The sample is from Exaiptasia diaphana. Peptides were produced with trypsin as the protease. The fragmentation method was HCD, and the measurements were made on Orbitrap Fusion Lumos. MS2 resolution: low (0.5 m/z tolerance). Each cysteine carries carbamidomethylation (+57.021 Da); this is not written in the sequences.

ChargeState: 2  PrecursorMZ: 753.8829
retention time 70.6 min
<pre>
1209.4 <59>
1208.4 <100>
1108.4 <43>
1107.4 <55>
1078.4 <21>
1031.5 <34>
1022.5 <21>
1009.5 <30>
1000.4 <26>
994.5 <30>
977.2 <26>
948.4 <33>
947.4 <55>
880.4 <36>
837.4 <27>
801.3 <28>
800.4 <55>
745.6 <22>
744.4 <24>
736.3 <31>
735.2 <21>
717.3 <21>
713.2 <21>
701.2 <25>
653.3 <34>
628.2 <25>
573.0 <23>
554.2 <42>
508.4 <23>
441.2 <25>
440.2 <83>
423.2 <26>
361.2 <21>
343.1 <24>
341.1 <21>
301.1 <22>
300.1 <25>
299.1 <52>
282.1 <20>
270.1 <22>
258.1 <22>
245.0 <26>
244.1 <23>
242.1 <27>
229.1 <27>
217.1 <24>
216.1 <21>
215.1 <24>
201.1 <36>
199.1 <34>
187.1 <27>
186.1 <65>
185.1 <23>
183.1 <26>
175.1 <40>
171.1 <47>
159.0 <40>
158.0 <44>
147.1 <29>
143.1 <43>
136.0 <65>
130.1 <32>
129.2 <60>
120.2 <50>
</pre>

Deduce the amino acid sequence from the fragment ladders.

For the precursor at m/z 753.8829 in charge state 2+, the neutral mass is 1505.751 Da.

y series, reading in from the C-terminus, initial value water plus a proton (19.018):
y1 175.1: +156.1 = R
y3 343.1: +168.0 = possibly A + P (order not shown)
y4 440.2: +97.1 = P
y5 554.2: +114.0 = N
y6 653.3: +99.1 = V
y7 800.4: +147.1 = F
y8 947.4: +147.0 = F
y9 1107.4: +160.0 = C(+57.02)
y10 1208.4: +101.0 = T
From the last y ion up to MH+: 298.4 = a stretch that the mass alone does not identify

Here is the b series, read from the N-terminus and starting from a proton (1.007):
b2 186.1: +185.1 = possibly A + N, or G + K/Q (order not shown)
b3 299.1: +113.0 = L/I

That gives {185.1}LTCFFVNP{168.0}R; these steps do not settle the rest. L stands for leucine or isoleucine, which have the same mass.

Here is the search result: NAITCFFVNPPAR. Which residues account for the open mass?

185.1 = NA (calculated 185.080)
168.0 = PA (calculated 168.090)
The whole peptide comes to 1505.745 Da, against 1505.751 measured.

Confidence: confident, 99%
Marked peaks: 175.1 [y1]; 343.1 [y3]; 440.2 [y4]; 554.2 [y5]; 653.3 [y6]; 800.4 [y7]; 947.4 [y8]; 1107.4 [y9]; 1208.4 [y10]; 186.1 [b2]; 299.1 [b3]; 229.1 [y2-NH3]; 423.2 [y4-NH3]; 282.1 [b3-NH3]; 158.0 [a2]; 120.2 [immonium F]; 441.2 [y4 iso1]; 801.3 [y7 iso1]; 948.4 [y8 iso1]; 1108.4 [y9 iso1]; 1209.4 [y10 iso1]